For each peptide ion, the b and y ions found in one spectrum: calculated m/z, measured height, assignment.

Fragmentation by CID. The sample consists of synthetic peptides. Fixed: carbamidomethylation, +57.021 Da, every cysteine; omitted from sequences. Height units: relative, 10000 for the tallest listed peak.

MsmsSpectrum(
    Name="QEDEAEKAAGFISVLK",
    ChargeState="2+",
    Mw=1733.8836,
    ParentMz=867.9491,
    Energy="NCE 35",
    mz_values=[446.297, 559.381, 617.364, 681.885, 702.258, 739.398, 763.471, 794.896, 803.920, 830.353, 834.508, 901.390, 905.545, 972.427, 1033.641, 1162.683, 1233.720, 1289.601, 1362.763],
    intensity_values=[2500, 1250, 1250, 3750, 1250, 6250, 6250, 1250, 2500, 1250, 7500, 1250, 10000, 2500, 7500, 3750, 2500, 1250, 1250],
    annotation=["y4", "y5", "y12(2+)", "y13(2+)", "b6", "y14(2+)", "y7", "b15(2+)", "y15(2+)", "b7", "y8", "b8", "y9", "b9", "y10", "y11", "y12", "b12", "y13"]
)

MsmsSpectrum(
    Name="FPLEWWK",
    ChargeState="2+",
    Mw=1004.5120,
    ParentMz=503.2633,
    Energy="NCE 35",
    mz_values=[245.128, 333.192, 358.213, 381.203, 487.255, 519.271, 648.314, 673.334, 761.398, 858.451, 859.414],
    intensity_values=[1751, 500, 500, 750, 1000, 2001, 3251, 250, 10000, 4502, 2750],
    annotation=["b2", "y2", "b3", "y5(2+)", "b4", "y3", "y4", "b5", "y5", "y6", "b6"]
)

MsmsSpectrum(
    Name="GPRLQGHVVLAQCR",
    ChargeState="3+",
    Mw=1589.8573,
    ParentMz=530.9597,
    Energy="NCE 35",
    mz_values=[175.119, 276.666, 335.150, 373.706, 423.241, 424.267, 463.208, 472.775, 491.766, 520.277, 534.245, 552.325, 564.835, 609.347, 628.865, 640.848, 647.329, 708.880, 718.899, 746.398, 845.466],
    intensity_values=[200, 300, 500, 7402, 10000, 3701, 1600, 9800, 300, 900, 500, 300, 1801, 400, 700, 200, 6099, 400, 100, 9302, 1801],
    annotation=["y1", "b5(2+)", "y2", "b7(2+)", "b8(2+)", "b4", "y3", "b9(2+)", "y8(2+)", "y9(2+)", "y4", "b5", "b11(2+)", "b6", "b12(2+)", "y11(2+)", "y5", "b13(2+)", "y12(2+)", "y6", "y7"]
)